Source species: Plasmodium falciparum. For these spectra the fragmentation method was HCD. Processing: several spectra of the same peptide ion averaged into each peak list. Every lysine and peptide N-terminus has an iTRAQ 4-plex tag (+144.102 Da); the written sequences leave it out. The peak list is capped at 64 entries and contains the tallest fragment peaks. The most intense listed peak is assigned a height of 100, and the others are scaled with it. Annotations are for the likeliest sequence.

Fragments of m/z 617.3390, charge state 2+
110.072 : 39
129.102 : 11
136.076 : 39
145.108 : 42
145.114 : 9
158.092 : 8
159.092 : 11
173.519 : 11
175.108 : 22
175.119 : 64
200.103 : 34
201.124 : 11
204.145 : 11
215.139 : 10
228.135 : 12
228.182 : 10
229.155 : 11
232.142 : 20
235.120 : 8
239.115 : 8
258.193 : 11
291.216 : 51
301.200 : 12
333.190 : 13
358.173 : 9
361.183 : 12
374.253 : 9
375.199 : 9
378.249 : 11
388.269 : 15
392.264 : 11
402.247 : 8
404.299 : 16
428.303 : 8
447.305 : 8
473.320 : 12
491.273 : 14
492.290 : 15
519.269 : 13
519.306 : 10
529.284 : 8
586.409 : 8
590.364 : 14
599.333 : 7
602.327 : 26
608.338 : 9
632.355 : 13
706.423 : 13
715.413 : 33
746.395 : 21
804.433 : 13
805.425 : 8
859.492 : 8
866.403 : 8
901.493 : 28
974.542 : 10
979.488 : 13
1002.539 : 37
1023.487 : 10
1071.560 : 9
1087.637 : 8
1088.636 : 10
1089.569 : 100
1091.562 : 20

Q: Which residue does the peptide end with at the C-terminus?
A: Arginine, written R.

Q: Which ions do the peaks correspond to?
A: {"175.12": "y_1", "375.20": "y_3", "602.33": "y_5", "715.41": "y_6", "901.49": "y_7", "1002.54": "y_8", "232.14": "b_1", "333.19": "b_2", "519.27": "b_3", "632.36": "b_4", "746.40": "b_5", "158.09": "y_1-NH3", "358.17": "y_3-NH3", "204.15": "a_1", "491.27": "a_3", "608.34": "parent-H2O 2+", "159.09": "W immonium", "145.11": "tag ion"}

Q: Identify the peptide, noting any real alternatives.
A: STWLNIAER (confidence 0.99)